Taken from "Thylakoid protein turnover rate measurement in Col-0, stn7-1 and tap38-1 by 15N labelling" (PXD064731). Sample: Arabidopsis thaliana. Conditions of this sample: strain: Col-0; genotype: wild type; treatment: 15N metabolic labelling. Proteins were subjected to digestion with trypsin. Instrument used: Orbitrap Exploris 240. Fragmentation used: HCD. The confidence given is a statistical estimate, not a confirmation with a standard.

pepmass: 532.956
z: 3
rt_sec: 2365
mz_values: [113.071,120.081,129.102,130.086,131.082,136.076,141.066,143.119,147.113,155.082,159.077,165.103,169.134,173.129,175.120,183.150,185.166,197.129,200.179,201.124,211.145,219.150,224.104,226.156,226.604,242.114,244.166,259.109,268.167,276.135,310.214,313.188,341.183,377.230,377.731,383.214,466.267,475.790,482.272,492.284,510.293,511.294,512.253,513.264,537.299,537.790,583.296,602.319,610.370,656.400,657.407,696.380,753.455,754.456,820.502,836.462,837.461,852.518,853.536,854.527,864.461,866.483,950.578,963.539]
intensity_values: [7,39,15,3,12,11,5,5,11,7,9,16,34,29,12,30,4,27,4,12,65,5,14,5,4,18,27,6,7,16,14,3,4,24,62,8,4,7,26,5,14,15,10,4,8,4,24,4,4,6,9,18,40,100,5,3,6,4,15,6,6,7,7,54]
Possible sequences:
- GTTVFQPGLLAEAHR	very high
Mods: none
Calculated mass: 1595.8420 Da
Matched intensity: 27%
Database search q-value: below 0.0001
Fragment annotation: 120.081 imm(F); 131.082 a(2); 141.066 b(2)-H2O; 159.077 b(2); 175.120 y(1); 242.114 b(3)-H2O; 268.167 PGL internal; 341.183 b(4)-H2O; 383.214 y(3); 482.272 y(9)^2; 512.253 y(4); 537.299 y(10)-H2O^2; 537.790 y(10)-NH3^2; 583.296 y(5); 696.380 y(6); 866.483 y(8); 963.539 y(9)